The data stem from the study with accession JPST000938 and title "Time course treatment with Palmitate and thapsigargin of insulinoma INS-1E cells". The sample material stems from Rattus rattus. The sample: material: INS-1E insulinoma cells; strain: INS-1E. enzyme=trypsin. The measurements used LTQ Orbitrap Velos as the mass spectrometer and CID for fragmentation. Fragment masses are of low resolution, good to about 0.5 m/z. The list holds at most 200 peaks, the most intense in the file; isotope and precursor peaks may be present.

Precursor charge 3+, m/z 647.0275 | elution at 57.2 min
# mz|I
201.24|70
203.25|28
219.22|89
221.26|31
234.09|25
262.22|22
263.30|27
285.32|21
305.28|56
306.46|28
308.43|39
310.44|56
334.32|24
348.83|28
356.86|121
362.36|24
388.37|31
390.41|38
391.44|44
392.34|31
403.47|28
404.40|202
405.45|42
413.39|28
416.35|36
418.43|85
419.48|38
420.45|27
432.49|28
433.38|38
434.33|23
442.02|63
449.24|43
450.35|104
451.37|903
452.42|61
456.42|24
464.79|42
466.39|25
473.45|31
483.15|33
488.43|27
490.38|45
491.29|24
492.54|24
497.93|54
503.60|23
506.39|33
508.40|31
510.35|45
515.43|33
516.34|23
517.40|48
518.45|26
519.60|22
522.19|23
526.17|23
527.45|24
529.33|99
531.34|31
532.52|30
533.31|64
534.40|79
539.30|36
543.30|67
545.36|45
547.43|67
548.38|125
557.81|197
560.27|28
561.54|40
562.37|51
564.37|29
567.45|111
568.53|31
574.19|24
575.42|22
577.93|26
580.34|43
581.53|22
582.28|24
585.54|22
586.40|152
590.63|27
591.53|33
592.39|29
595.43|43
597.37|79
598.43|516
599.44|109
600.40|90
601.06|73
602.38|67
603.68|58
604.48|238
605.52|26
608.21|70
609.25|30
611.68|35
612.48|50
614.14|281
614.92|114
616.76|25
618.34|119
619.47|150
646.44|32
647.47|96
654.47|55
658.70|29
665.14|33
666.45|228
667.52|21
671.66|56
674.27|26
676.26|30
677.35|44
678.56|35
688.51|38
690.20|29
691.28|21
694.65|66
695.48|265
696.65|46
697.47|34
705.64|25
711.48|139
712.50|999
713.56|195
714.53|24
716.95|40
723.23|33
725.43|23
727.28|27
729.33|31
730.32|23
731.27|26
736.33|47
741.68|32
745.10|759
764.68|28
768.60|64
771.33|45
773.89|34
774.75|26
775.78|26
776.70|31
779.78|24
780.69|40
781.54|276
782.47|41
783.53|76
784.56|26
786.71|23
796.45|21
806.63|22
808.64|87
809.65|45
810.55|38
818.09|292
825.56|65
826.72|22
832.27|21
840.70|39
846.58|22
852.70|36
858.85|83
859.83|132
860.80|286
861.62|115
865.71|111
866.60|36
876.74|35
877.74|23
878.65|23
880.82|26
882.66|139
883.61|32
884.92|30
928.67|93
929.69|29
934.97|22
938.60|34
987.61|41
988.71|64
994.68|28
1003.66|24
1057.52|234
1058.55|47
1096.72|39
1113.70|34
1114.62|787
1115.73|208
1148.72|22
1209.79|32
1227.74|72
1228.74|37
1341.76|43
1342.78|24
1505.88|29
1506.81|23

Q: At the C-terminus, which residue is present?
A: It is lysine (K).

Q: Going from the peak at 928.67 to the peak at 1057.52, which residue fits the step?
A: That is a gap of 128.85, so it matches glutamate (E) (residue mass 129.04).

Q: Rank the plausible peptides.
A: [+304.2054]-VYVDFEGINFK[+304.2054]
Probability: 99%

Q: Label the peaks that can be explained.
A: 356.86 y3²⁺, 404.40 b1, 405.45 b1 iso1, 451.37 y1, 452.42 y1 iso1, 529.33 b6²⁺, 557.81 b7²⁺, 567.45 b2, 568.53 b2 iso1, 598.43 y2, 599.44 y2 iso1, 666.45 b3, 667.52 b3 iso1, 695.48 y3-NH3, 696.65 y3-NH3 iso1, 712.50 y3, 713.56 y3 iso1, 745.10 b10²⁺, 781.54 b4, 782.47 b4 iso1, 825.56 y4, 826.72 y4 iso1, 882.66 y5, 883.61 y5 iso1, 928.67 b5, 929.69 b5 iso1, 1057.52 b6, 1058.55 b6 iso1, 1114.62 b7, 1115.73 b7 iso1, 1227.74 b8, 1228.74 b8 iso1, 1341.76 b9, 1342.78 b9 iso1

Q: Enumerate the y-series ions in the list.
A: y1, y2, y3, y4 and y5.

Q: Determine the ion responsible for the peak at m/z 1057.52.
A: The ion at m/z 1057.52 is b6, corresponding to the first 6 residues (VYVDFE), charge 1+.

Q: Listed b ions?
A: b1, b2, b3, b4, b5, b6, b7, b8, b9 and b10.

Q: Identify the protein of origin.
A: Histone-lysine N-methyltransferase 2B (Kmt2b, A0A0G2K1E3, Rattus norvegicus), residues 1705 to 1715; number of other genes with the same peptide: 1.